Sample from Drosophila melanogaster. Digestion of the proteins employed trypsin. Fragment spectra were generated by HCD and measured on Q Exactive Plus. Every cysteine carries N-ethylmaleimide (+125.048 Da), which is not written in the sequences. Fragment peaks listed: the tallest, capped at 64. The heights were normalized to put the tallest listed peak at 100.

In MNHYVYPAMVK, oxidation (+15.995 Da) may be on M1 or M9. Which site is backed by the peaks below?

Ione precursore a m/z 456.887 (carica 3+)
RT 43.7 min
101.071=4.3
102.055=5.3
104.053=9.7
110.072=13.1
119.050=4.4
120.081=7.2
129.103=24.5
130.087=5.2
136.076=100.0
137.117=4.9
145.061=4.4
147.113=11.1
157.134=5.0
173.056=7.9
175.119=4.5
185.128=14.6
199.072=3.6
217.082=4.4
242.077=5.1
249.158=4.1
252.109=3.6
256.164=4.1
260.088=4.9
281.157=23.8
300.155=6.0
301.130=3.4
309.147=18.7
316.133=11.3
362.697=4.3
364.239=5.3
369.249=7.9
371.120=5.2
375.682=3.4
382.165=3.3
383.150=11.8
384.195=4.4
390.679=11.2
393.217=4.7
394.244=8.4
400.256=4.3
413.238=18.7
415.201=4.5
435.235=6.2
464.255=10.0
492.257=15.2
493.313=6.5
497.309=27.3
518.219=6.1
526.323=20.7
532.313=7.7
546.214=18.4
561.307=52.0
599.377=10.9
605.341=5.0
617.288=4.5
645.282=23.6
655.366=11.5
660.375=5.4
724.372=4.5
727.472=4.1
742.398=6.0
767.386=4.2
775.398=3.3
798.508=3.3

Site = M9; peptide = MNHYVYPAM[Oxidation]VK. The observation of y5(2+) at 281.157, y5 at 561.307 and b5 at 645.282 is consistent with M9 and inconsistent with M1.

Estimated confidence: secure, 99%
Explained peaks: 147.113 (y1 +K) | 393.217 (y3 +M[Oxidation]V) | 464.255 (y4 +A) | 561.307 (y5 +P) | 281.157 (y5(2+)) | 724.372 (y6 +Y) | 383.150 (b3 +MNH) | 546.214 (b4 +Y) | 645.282 (b5 +V) | 129.103 (y1-H2O) | 130.087 (y1-NH3) | 400.256 (y4-CH4SO) | 497.309 (y5-CH4SO) | 249.158 (y5-CH4SO(2+)) | 660.375 (y6-CH4SO) | 518.219 (a4) | 617.288 (a5) | 252.109 (internal NH) | 301.130 (internal HY) | 316.133 (internal PAM[Oxidation]) | 415.201 (internal PAM[Oxidation]V) | 104.053 (immonium M) | 110.072 (immonium H) | 136.076 (immonium Y)